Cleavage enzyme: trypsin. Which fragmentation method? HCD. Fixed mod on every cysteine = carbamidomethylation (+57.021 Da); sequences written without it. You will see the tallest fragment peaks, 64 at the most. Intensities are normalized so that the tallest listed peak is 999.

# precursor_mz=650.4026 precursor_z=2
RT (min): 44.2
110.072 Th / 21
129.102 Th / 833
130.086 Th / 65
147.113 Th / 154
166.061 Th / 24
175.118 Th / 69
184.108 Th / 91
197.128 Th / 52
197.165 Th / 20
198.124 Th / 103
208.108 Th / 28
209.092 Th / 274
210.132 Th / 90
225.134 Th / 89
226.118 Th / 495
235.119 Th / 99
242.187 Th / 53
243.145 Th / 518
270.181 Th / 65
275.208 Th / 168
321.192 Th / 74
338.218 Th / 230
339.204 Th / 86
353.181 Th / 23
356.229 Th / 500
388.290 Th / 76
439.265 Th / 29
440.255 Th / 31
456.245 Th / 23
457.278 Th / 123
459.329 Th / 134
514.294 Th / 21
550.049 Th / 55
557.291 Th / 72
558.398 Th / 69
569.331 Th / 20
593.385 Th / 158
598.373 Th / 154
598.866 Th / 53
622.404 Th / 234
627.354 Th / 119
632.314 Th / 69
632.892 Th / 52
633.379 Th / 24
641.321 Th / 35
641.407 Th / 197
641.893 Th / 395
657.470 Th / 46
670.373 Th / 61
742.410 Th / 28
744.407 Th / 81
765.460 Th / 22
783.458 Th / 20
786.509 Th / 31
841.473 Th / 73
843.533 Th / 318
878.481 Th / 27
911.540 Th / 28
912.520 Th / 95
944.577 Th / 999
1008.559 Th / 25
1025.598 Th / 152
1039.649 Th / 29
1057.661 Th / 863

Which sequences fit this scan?
NKLTGEVVALKK
Assignment confidence: 0.99
Runners-up: none close

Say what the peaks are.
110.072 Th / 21 [?]
129.102 Th / 833 [y1-H2O]
130.086 Th / 65 [y1-NH3]
147.113 Th / 154 [y1]
166.061 Th / 24 [?]
175.118 Th / 69 [?]
184.108 Th / 91 [?]
197.128 Th / 52 [?]
197.165 Th / 20 [?]
198.124 Th / 103 [?]
208.108 Th / 28 [?]
209.092 Th / 274 [?]
210.132 Th / 90 [?]
225.134 Th / 89 [b2-H2O]
226.118 Th / 495 [b2-NH3]
235.119 Th / 99 [?]
242.187 Th / 53 [internal KL]
243.145 Th / 518 [b2]
270.181 Th / 65 [internal VVA]
275.208 Th / 168 [y2]
321.192 Th / 74 [?]
338.218 Th / 230 [b3-H2O]
339.204 Th / 86 [b3-NH3]
353.181 Th / 23 [?]
356.229 Th / 500 [b3]
388.290 Th / 76 [y3]
439.265 Th / 29 [b4-H2O]
440.255 Th / 31 [b4-NH3]
456.245 Th / 23 [?]
457.278 Th / 123 [b4]
459.329 Th / 134 [y4]
514.294 Th / 21 [b5]
550.049 Th / 55 [?]
557.291 Th / 72 [?]
558.398 Th / 69 [y5]
569.331 Th / 20 [?]
593.385 Th / 158 [y11²⁺]
598.373 Th / 154 [?]
598.866 Th / 53 [?]
622.404 Th / 234 [?]
627.354 Th / 119 [?]
632.314 Th / 69 [?]
632.892 Th / 52 [?]
633.379 Th / 24 [?]
641.321 Th / 35 [?]
641.407 Th / 197 [?]
641.893 Th / 395 [precursor-NH3²⁺]
657.470 Th / 46 [y6]
670.373 Th / 61 [?]
742.410 Th / 28 [b7]
744.407 Th / 81 [?]
765.460 Th / 22 [?]
783.458 Th / 20 [?]
786.509 Th / 31 [y7]
841.473 Th / 73 [b8]
843.533 Th / 318 [y8]
878.481 Th / 27 [?]
911.540 Th / 28 [?]
912.520 Th / 95 [b9]
944.577 Th / 999 [y9]
1008.559 Th / 25 [?]
1025.598 Th / 152 [b10]
1039.649 Th / 29 [y10-H2O]
1057.661 Th / 863 [y10]

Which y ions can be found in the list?
y1, y2, y3, y4, y5, y6, y7, y8, y9, y10 and y11.

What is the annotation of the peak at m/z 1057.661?
The annotation at m/z 1057.661 is y10, which stands for the last 10 residues (LTGEVVALKK), charge 1+.

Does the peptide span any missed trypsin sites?
2, on the C-terminal side of K2 and K11.

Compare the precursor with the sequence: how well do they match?
Theory gives m/z 650.4034; the error is then -1.2 ppm.